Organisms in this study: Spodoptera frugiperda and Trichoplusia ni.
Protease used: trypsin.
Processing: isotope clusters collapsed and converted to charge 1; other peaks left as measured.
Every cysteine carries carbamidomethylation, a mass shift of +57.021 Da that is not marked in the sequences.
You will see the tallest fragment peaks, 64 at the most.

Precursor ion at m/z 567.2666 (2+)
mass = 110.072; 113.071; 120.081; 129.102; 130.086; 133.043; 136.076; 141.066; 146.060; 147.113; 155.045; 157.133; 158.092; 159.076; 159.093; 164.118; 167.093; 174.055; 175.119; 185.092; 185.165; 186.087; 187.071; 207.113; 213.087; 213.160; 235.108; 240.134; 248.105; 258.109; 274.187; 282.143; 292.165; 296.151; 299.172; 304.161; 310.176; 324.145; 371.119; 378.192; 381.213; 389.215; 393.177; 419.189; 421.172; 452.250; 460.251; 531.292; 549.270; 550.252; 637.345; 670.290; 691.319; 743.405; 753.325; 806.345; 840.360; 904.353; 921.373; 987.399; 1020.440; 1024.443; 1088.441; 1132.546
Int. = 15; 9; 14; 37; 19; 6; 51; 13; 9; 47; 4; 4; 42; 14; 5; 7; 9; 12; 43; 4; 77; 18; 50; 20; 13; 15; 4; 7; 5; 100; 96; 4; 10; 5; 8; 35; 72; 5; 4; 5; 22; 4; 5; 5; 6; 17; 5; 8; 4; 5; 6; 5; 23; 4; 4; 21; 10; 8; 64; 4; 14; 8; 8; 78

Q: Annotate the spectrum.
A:
y1 175.119
y2 274.187
y3 389.215
y4 460.251
y5 531.292
y6 691.319
y7 806.345
y8 921.373
y9 1020.440
b2 213.160
y1-NH3 158.092
y8-NH3 904.353
b3-H2O 310.176
a2 185.165
int AAD 258.109
immonium C(cam) 133.043

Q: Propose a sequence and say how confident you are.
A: IVDDCAADVR
Match probability: 99%
Next best: n/a

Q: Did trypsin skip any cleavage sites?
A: Zero missed sites.